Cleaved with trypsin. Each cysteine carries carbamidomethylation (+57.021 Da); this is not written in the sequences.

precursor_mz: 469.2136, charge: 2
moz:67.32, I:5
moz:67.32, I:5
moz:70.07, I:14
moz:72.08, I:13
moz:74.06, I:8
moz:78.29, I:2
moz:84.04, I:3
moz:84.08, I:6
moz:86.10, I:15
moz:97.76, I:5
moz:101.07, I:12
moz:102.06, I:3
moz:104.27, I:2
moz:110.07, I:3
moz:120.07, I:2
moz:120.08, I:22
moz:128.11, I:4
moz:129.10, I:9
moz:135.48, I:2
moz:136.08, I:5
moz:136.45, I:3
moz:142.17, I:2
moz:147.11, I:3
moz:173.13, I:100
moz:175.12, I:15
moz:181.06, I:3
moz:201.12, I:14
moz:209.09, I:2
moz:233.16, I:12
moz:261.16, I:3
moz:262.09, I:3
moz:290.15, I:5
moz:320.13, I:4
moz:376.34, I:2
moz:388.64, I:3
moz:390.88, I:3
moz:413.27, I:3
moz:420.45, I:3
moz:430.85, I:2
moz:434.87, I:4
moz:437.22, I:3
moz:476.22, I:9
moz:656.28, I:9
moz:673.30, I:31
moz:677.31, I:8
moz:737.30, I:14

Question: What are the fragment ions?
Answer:
ion	m/z
y1 +R	175.12
y2 +D	290.15
y3 +W	476.22
y5 +NM[+15.9949]	737.30
b2 +TV	201.12
y5-CH4SO	673.30
a1	74.06
a2	173.13
NM[+15.9949] internal	262.09
imm V	72.08

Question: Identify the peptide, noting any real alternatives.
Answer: TVNM[+15.9949]WDR (prob. 0.95)

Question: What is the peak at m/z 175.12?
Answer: m/z: 175.12 | Ion: y1 | Description: the last residue (R), charge 1+

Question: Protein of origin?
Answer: Trinucleotide repeat-containing gene 6C protein (TNRC6C, Q9HCJ0), residues 951 to 957.

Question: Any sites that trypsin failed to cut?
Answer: No site was missed.

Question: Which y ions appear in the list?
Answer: y1, y2, y3 and y5.